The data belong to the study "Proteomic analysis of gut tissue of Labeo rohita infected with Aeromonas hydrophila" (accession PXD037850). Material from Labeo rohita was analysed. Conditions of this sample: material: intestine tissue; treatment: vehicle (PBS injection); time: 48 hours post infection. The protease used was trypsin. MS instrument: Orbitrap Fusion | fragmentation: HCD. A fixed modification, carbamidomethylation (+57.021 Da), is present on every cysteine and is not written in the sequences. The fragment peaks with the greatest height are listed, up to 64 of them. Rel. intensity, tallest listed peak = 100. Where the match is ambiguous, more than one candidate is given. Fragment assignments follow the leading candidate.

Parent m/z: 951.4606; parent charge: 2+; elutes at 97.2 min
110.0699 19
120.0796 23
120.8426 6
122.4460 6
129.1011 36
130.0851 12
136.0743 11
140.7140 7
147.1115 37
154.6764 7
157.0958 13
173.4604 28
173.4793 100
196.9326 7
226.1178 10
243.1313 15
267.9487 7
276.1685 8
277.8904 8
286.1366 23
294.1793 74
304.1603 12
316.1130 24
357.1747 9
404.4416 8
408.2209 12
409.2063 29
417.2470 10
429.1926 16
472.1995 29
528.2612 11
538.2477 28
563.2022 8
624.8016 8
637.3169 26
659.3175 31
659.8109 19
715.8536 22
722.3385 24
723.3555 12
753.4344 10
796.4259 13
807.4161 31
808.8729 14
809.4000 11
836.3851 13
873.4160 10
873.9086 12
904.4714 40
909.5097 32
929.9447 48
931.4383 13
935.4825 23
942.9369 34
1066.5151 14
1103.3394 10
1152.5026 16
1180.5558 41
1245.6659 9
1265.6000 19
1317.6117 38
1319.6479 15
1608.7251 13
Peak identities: 294.1793 y2; 1180.5558 y10; 1317.6117 y11; 147.1115 y1; 129.1011 a1; 942.9369 parent-NH3++; 659.3175 y11++; 807.4161 y7; 409.2063 y3; 472.1995 b4; 538.2477 y4; 637.3169 y5; 316.1130 int(EAD); 722.3385 b6; 286.1366 b2; 935.4825 y8; 120.0796 imm F; 715.8536 y12++; 1265.6000 b11; 110.0699 imm H; 1152.5026 b10; 429.1926 int(EADL); 808.8729 y14++; 1066.5151 y9; 157.0958 b1; 1608.7251 b14; 836.3851 b7; 130.0851 y1-NH3; 873.4160 y15++; 357.1747 b3; 276.1685 y2-H2O
Best match: [Carbamyl]-LEADLHNMQGLVEDFK - 85%
Molecular formula: C82H128N22O28S | Theoretical neutral mass: 1900.8989 Da | Precursor error: +4.1 ppm | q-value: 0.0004 | Order not shown by the fragments: none